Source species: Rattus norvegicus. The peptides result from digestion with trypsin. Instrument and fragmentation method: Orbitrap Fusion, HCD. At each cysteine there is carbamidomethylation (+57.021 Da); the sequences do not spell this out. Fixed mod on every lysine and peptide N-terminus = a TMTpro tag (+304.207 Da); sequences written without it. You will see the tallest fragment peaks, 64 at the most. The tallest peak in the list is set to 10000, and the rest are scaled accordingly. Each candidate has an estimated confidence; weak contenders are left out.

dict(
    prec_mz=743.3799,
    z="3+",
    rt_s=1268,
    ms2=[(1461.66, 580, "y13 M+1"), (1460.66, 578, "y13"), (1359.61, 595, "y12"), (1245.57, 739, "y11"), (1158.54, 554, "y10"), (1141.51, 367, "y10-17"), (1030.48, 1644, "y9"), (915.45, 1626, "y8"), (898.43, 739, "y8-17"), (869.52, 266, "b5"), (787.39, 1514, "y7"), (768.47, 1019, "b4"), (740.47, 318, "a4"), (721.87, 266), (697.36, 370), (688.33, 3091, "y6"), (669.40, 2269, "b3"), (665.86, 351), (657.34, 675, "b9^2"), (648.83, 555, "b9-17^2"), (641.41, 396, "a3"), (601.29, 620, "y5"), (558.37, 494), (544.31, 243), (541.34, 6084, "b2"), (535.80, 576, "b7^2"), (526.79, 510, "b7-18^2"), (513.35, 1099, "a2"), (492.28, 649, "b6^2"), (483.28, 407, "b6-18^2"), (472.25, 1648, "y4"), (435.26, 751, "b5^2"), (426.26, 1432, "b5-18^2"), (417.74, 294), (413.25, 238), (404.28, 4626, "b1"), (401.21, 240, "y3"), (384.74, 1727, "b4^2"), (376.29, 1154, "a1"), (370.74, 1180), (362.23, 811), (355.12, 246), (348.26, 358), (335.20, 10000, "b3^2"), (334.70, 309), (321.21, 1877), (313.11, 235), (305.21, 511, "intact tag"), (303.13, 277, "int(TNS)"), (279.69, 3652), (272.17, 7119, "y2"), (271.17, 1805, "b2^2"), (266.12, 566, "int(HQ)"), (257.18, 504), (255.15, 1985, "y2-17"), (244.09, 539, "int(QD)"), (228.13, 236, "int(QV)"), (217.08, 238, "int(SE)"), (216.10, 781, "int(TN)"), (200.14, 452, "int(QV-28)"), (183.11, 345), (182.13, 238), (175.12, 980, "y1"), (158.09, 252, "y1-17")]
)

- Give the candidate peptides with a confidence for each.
  VHQVTNSQDQVSEAEPR [very strong, 99%]

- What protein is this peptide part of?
  eEF1A lysine and N-terminal methyltransferase (Mettl13, A0A8I5ZV13), residues 183 to 199.

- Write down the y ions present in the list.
  y1, y2, y3, y4, y5, y6, y7, y8, y9, y10, y11, y12 and y13.